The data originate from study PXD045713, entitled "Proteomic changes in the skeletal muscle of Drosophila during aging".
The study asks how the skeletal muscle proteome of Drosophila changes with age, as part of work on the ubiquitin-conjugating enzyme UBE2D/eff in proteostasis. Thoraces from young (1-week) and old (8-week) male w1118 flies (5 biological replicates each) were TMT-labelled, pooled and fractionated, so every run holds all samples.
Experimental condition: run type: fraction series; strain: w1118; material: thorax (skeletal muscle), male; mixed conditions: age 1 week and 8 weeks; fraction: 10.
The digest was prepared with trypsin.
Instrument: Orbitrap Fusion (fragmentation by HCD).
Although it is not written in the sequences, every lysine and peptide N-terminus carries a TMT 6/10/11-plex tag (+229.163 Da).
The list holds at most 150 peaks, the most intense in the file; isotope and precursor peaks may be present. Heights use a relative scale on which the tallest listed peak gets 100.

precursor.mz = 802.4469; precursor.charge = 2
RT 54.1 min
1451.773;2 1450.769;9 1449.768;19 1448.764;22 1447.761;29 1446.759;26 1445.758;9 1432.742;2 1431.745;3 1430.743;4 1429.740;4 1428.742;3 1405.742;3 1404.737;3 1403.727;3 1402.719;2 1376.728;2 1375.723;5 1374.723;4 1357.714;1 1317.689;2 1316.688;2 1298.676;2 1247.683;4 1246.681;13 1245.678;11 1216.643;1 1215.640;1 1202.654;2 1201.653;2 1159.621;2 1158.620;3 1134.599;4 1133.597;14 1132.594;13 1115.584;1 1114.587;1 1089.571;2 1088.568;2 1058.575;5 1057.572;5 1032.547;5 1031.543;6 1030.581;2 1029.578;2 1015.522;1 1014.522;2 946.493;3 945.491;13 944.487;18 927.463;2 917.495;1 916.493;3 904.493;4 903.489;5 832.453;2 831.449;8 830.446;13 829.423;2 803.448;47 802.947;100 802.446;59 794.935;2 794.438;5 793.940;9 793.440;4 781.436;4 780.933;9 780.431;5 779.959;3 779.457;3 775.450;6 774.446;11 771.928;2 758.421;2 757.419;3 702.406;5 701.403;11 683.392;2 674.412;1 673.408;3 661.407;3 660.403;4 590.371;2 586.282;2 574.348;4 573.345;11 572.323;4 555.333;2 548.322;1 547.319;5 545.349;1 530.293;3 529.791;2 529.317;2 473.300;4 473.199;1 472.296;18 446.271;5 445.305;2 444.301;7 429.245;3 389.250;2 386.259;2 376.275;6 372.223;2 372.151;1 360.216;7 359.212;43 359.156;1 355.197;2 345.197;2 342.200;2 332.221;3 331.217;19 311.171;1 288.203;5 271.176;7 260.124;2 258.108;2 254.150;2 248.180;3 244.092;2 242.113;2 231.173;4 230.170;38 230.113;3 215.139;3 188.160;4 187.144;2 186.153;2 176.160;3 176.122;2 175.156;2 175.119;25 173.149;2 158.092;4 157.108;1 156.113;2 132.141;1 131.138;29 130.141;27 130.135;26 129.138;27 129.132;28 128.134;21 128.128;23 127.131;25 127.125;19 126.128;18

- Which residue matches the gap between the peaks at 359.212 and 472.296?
  The distance between the peaks is 113.084, which fits the residue mass of leucine or isoleucine (L/I), 113.084.

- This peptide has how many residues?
  Residue count: 12.

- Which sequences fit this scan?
  EITQENLTGTLR (99%)

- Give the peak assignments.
  126.128 = reporter | 127.125 = reporter | 127.131 = reporter | 128.128 = reporter | 128.134 = reporter | 129.132 = reporter | 129.138 = reporter | 130.135 = reporter | 130.141 = reporter | 131.138 = reporter | 132.141 = reporter 13C | 157.108 = y1-H2O | 158.092 = y1-NH3 | 175.119 = y1 | 176.122 = y1 13C | 187.144 = IT-CO internal | 215.139 = IT internal | 230.113 = TQ internal | 230.170 = cleaved tag | 231.173 = cleaved tag 13C | 242.113 = TGT-H2O internal | 244.092 = EN internal | 258.108 = QE internal | 260.124 = TGT internal | 271.176 = y2-NH3 | 288.203 = y2 | 331.217 = a1 | 332.221 = a1 13C | 359.156 = TQE internal | 359.212 = b1 | 360.216 = b1 13C | 372.151 = QEN internal | 372.223 = y3-NH3 | 389.250 = y3 | 429.245 = y4-NH3 | 444.301 = a2 | 445.305 = a2 13C | 446.271 = y4 | 472.296 = b2 | 473.199 = TQEN internal | 473.300 = b2 13C | 530.293 = y5-NH3 | 545.349 = a3 | 547.319 = y5 | 548.322 = y5 13C | 555.333 = b3-H2O | 573.345 = b3 | 574.348 = b3 13C | 660.403 = y6 | 661.407 = y6 13C | 673.408 = a4 | 674.412 = a4 13C | 683.392 = b4-H2O | 701.403 = b4 | 702.406 = b4 13C | 757.419 = y7-NH3 | 758.421 = y7-NH3 13C | 774.446 = y7 | 775.450 = y7 13C | 793.440 = parent-H2O^2+ | 802.446 = parent^2+ | 802.947 = parent^2+ 13C | 803.448 = parent^2+ 13C2 | 830.446 = b5 | 831.449 = b5 13C | 832.453 = b5 13C2 | 903.489 = y8 | 904.493 = y8 13C | 916.493 = a6 | 917.495 = a6 13C | 927.463 = b6-NH3 | 944.487 = b6 | 945.491 = b6 13C | 946.493 = b6 13C2 | 1014.522 = y9-NH3 | 1015.522 = y9-NH3 13C | 1029.578 = a7 | 1030.581 = a7 13C | 1031.543 = y9 | 1032.547 = y9 13C | 1057.572 = b7 | 1058.575 = b7 13C | 1114.587 = y10-H2O | 1115.584 = y10-H2O 13C | 1132.594 = y10 | 1133.597 = y10 13C | 1134.599 = y10 13C2 | 1158.620 = b8 | 1159.621 = b8 13C | 1215.640 = b9 | 1216.643 = b9 13C | 1245.678 = y11 | 1246.681 = y11 13C | 1247.683 = y11 13C2 | 1298.676 = b10-H2O | 1316.688 = b10 | 1317.689 = b10 13C

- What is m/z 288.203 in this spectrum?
  The signal at m/z 288.203 corresponds to y2, namely the last 2 residues (LR), charge 1+.

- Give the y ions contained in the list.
  y1, y2, y3, y4, y5, y6, y7, y8, y9, y10 and y11.